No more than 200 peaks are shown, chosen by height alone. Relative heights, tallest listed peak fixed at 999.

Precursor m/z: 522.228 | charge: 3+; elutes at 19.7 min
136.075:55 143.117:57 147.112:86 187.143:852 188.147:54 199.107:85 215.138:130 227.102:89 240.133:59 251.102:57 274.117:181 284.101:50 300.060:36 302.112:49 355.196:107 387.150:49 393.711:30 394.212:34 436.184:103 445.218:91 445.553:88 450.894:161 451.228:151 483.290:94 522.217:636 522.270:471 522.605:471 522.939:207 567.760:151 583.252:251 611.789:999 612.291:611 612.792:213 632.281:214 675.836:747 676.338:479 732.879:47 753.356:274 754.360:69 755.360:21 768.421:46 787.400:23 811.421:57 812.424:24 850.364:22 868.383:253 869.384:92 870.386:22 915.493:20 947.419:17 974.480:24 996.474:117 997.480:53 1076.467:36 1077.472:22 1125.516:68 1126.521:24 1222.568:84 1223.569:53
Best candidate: DWEC(+57.02)YC(+57.02)GKYKR
How sure: 0.90
Mods: carbamidomethylation on C4 and carbamidomethylation on C6 | Molecular formula: C68H97N19O20S2 | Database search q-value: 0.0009 | Protein: DNA-directed RNA polymerase subunit beta' (rpoC, A0QS66) | Organism: Mycolicibacterium smegmatis | Precursor neutral mass: 1563.662 Da | Order not shown by the fragments: D1-W2, C6-R11
Explained peaks:
  136.08 imm Y
  274.12 a2
  284.10 b2-18
  302.11 b2
  567.76 y8(2+)
  632.28 y9(2+)
  811.42 y6
  812.42 y6 isotope
  974.48 y7
Another precursor seems to contribute: TLKPEKDGLFC(+57.02)EK/3 at m/z 522.27, with y1 147.11, b2 215.14, y3 436.18, y4 583.25, y6 753.36, y7 868.38, y8 996.47, y9 1125.52, y10 1222.57

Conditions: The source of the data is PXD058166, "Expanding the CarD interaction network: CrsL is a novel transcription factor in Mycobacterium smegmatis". The sample was obtained from Mycolicibacterium smegmatis. Sample details: material: cells; genotype: CarD-FLAG; treatment: anhydrotetracycline induction; dose: 1 ng/mL anhydrotetracycline; time: stationary phase (24 h); medium: Middlebrook 7H9 with 0.2% glycerol and 0.05% Tween 80; extract: anti-FLAG immunoprecipitation eluate. enzyme=trypsin. Acquisition details: instrument Orbitrap Fusion Lumos, fragmentation HCD.